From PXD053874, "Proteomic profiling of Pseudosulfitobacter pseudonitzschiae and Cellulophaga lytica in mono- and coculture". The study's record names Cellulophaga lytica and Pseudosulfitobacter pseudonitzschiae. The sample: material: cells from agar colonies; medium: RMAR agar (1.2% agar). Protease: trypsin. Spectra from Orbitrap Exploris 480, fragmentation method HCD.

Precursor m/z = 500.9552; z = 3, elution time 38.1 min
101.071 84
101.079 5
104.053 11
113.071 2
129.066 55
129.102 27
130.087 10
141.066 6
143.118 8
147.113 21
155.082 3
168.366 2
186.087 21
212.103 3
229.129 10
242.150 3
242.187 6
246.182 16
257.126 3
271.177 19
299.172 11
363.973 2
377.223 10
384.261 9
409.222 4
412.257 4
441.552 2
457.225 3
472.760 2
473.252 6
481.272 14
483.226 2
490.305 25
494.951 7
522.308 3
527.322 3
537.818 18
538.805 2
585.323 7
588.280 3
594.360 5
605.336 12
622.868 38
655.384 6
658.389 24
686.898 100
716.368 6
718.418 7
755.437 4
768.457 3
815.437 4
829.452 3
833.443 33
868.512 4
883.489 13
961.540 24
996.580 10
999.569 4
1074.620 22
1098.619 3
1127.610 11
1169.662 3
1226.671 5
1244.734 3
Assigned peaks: 147.113 -> y1 +K, 246.182 -> y2 +V, 377.223 -> y3 +M, 490.305 -> y4 +L, 605.336 -> y5 +D, 718.418 -> y6 +I, 833.443 -> y7 +D, 961.540 -> y8 +K, 481.272 -> y8^2, 1074.620 -> y9 +L, 537.818 -> y9^2, 594.360 -> y10^2 +I, 1244.734 -> y11 +G, 622.868 -> y11^2, 658.389 -> y12^2 +A, 686.898 -> y13^2 +G, 129.066 -> b2 +GA, 186.087 -> b3 +G, 257.126 -> b4 +A, 129.102 -> y1-18, 130.087 -> y1-17, 815.437 -> y7-18, 472.760 -> y8-17^2, 409.222 -> b6-18, 522.308 -> b7-18, 101.071 -> a2, 229.129 -> a4, 494.951 -> p-18^3, 242.150 -> int(AGI), 242.187 -> int(LK), 299.172 -> int(GAGI), 104.053 -> imm. M
Best candidate: GAGAGILKDIDLMVK (0.99)
Chemical formula: C66H117N17O20S | Calculated mass: 1499.8382 Da | Taxon: Cellulophaga lytica | Neutral mass: 1499.844 Da